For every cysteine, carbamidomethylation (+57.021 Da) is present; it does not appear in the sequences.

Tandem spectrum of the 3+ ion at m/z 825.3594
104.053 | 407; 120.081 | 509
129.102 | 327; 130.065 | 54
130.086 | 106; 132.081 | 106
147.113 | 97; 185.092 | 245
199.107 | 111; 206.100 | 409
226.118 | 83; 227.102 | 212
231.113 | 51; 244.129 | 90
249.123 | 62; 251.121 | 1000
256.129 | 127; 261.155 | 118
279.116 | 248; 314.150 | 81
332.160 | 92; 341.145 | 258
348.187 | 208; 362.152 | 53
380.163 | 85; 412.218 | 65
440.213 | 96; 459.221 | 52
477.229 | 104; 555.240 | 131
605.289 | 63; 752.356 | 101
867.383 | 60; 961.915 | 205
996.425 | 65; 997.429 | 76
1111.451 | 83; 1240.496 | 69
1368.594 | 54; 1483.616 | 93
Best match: MFTTAPENVDKEDEDFQESNK
Match confidence: 99%
Not ruled out: none
Formula: C104H156N26O42S
Theoretical neutral mass: 2473.0591 Da
Intensity explained: 80%
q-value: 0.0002
Organism: Rattus norvegicus
Measured neutral mass: 2473.056 Da
What each peak is: 104.053 immonium M, 120.081 immonium F, 129.102 y1-H2O, 130.086 y1-NH3, 147.113 y1, 199.107 internal-PE-CO, 227.102 internal-PE, 231.113 internal-FT-H2O, 244.129 y2-NH3, 249.123 internal-FT, 251.121 a2, 261.155 y2, 279.116 b2, 341.145 internal-PEN, 348.187 y3, 362.152 b3-H2O, 380.163 b3, 440.213 internal-PENV, 459.221 y4-H2O, 477.229 y4, 555.240 internal-PENVD, 605.289 y5, 752.356 y6, 867.383 y7, 961.915 y16++, 996.425 y8, 997.429 y17++, 1111.451 y9, 1240.496 y10, 1368.594 y11, 1483.616 y12

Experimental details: This sample is of Rattus norvegicus origin. Recorded for this sample: method: nanoLC-MS/MS, data-dependent acquisition, label-free. Protease: trypsin.